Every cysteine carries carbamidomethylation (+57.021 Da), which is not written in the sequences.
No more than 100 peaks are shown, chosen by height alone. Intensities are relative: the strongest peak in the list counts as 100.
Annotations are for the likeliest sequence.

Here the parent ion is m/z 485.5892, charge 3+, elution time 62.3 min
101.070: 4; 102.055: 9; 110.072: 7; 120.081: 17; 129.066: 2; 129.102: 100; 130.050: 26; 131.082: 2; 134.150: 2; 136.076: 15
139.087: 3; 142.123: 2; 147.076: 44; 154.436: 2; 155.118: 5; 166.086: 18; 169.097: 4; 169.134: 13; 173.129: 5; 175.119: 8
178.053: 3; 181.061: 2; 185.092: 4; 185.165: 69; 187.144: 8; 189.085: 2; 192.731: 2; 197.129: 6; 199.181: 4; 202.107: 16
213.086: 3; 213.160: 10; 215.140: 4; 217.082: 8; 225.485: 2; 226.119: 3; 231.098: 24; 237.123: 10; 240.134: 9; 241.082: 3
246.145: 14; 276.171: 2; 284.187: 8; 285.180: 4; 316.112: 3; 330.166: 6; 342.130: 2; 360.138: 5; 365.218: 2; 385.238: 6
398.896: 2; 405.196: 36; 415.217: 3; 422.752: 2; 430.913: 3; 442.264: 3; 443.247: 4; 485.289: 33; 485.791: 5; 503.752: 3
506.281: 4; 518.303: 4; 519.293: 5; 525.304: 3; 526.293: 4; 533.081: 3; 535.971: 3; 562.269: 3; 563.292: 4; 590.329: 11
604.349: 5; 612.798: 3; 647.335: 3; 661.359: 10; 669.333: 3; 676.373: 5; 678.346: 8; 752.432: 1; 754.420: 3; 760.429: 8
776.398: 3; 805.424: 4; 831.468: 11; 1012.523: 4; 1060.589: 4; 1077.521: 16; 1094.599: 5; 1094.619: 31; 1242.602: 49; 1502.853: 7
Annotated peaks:
102.055,Imm-E
120.081,Imm-F
166.086,y1
185.165,a2
213.160,b2
237.123,y2
342.130,internal TEE-H2O
360.138,internal TEE
365.218,y3
415.217,b7++
443.247,b4
562.269,y9-H2O++
612.798,y10-H2O++
669.333,y11-H2O++
678.346,y11++
754.420,y6
1242.602,y10
Suggested sequence: VITEEEKNFKAF
Posterior probability: 99%
PTMs: none; Monoisotopic mass: 1453.7453 Da; Error: +0.3 ppm; Explained intensity: 26%; Bond coverage: 8 of 11; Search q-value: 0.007; From protein: Large ribosomal subunit protein eL13 (Rpl13, P47963); Protein positions: 168-179; Taxon: Mus musculus; Observed mass: 1453.746 Da; Order not shown by the fragments: T3-E4, N8-F9

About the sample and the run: Sampled organism(s): Mus musculus. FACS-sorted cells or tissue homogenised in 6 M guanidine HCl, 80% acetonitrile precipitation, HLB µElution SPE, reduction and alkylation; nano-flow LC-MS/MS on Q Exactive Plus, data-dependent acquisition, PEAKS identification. No enzymatic digestion preceded the measurement of these peptides.